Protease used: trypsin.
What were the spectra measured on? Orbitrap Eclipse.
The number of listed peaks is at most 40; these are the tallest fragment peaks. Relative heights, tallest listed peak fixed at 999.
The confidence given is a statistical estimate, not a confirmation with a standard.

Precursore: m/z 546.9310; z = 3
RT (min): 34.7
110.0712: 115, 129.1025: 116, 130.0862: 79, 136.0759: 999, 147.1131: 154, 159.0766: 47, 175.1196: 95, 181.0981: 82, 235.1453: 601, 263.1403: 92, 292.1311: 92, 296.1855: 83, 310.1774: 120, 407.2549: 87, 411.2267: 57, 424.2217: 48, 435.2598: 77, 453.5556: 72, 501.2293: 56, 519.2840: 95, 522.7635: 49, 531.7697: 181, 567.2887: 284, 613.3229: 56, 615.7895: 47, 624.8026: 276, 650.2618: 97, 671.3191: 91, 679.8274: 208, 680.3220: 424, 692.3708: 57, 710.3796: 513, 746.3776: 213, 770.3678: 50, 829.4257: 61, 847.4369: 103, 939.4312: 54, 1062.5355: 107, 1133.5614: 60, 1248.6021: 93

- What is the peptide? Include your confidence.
  1. VYQN[+0.9840]AGGTHPTTTYK (confidence 0.99)

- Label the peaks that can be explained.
  y1 at 147.1131; y2 at 310.1774; y3 at 411.2267; y5 at 613.3229; y6 at 710.3796; y7 at 847.4369; y7(2+) at 424.2217; y10 at 1062.5355; y10(2+) at 531.7697; y11 at 1133.5614; y11(2+) at 567.2887; y12 at 1248.6021; y12(2+) at 624.8026; y14(2+) at 770.3678; b2 at 263.1403; y1-H2O at 129.1025; y1-NH3 at 130.0862; y6-H2O at 692.3708; y7-H2O at 829.4257; y10-H2O(2+) at 522.7635; y12-H2O(2+) at 615.7895; y13-H2O(2+) at 679.8274; y13-NH3(2+) at 680.3220; a2 at 235.1453; int. GT at 159.0766; int. YQ at 292.1311; immonium H at 110.0712; immonium Y at 136.0759

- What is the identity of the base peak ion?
  Ion immonium Y is the peak at m/z 136.0759: the immonium ion of tyrosine.

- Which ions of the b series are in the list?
  b2.